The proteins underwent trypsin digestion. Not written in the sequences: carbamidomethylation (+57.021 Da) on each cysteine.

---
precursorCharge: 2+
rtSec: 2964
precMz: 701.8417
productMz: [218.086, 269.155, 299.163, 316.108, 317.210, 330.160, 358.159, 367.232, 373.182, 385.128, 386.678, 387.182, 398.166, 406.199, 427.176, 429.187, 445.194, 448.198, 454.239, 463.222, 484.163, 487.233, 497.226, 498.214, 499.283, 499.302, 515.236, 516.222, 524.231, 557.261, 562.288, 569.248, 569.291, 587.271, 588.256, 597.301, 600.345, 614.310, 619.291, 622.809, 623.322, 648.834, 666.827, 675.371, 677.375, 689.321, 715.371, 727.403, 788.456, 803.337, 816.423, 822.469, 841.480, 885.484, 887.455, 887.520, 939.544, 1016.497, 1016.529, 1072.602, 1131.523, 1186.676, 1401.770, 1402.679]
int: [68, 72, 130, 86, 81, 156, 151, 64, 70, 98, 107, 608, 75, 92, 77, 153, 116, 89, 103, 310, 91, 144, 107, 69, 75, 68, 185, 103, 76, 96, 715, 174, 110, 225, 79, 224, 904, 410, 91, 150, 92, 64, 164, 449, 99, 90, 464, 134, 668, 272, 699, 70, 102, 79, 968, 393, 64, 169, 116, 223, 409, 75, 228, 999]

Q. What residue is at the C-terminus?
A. The residue is lysine (K).

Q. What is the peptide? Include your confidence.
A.
- ASLDEATDPWGIK, 0.99

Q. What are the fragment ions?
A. 358.159 = int. LDE, 387.182 = b4, 454.239 = int. PWGI, 498.214 = b5-H2O, 516.222 = b5, 557.261 = y10-H2O^2, 569.248 = b6-H2O, 587.271 = b6, 600.345 = y5, 622.809 = y11^2, 715.371 = y6, 803.337 = b8, 816.423 = y7, 887.455 = y8, 1016.497 = y9, 1131.523 = y10, 1402.679 = parent

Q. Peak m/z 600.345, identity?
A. At m/z 600.345 the ion is y5, which denotes the last 5 residues (PWGIK), charge 1+.

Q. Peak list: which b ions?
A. b4, b5, b6 and b8.

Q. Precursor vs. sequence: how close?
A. Theory gives m/z 701.8461; the error is then -6.2 ppm.